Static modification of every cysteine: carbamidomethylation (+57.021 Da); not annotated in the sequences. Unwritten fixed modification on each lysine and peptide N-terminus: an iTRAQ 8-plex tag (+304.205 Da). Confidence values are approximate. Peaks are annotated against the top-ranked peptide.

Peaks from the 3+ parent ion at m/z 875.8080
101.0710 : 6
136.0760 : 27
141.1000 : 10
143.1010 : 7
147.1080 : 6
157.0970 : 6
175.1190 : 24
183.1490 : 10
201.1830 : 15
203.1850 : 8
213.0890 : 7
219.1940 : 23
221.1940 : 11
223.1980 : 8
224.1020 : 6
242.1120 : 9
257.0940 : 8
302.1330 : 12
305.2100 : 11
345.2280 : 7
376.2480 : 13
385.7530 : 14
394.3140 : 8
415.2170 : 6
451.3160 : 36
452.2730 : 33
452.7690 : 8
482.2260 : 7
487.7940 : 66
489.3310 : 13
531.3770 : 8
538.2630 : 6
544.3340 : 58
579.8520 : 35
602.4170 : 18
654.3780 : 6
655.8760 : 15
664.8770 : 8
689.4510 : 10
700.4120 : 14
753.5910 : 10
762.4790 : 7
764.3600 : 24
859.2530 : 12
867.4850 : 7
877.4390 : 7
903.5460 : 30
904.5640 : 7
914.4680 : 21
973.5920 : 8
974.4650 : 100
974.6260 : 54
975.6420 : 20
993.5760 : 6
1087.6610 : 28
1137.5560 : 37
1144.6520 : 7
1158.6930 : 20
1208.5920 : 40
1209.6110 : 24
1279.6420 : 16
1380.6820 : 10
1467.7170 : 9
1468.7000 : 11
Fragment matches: y1+ at 175.1190; y4+ at 538.2630; y6+ at 764.3600; y7+ at 877.4390; y9+ at 1137.5560; y10+ at 1208.5920; y11+ at 1279.6420; y12+ at 1380.6820; y13+ at 1467.7170; b1+ at 376.2480; b2+ at 489.3310; b3+ at 602.4170; b4+ at 689.4510; b6+ at 903.5460; b8+ at 1087.6610; b9+ at 1158.6930; internal SVD at 302.1330; internal LSVD at 415.2170; Y immonium at 136.0760; whole tag at 305.2100
Best hit: AILSVDALASTAAYPLPEFTDR (0.99)
Modified residues: only the fixed ones
Theoretical neutral mass: 2624.4004 Da
Protein match: Plastid lipid-associated protein/fibrillin conserved domain-containing protein (PHATRDRAFT_44977, B7FV52)
Observed mass: 2624.402 Da

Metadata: Sampled organism(s): Phaeodactylum tricornutum. Experimental condition: material: cells. Protein cleavage by trypsin. The instrument was LTQ Orbitrap Velos.